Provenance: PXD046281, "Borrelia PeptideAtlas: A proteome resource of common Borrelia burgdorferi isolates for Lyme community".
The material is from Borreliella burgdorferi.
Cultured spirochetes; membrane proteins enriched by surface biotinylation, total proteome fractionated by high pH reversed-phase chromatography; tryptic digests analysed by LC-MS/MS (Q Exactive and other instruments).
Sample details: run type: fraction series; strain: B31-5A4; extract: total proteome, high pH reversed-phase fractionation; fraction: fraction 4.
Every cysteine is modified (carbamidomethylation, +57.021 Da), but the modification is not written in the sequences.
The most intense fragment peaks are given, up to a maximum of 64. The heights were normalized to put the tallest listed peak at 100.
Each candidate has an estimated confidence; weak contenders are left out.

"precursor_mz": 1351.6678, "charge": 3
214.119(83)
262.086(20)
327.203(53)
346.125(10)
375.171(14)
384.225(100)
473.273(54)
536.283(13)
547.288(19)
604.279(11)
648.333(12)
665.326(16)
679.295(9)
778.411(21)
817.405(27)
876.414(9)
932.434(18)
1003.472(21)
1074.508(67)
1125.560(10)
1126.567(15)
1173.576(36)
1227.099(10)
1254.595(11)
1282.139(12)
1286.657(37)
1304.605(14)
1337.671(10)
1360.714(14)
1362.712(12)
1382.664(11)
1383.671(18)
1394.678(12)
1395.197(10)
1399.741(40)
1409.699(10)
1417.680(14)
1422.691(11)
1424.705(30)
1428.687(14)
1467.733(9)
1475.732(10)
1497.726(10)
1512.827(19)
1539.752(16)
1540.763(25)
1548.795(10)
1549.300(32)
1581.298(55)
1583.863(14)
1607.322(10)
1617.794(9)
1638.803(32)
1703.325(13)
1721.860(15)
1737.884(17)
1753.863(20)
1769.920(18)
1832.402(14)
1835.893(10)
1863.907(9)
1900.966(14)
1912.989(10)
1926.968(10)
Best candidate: unidentified
Observed mass: 4051.982 Da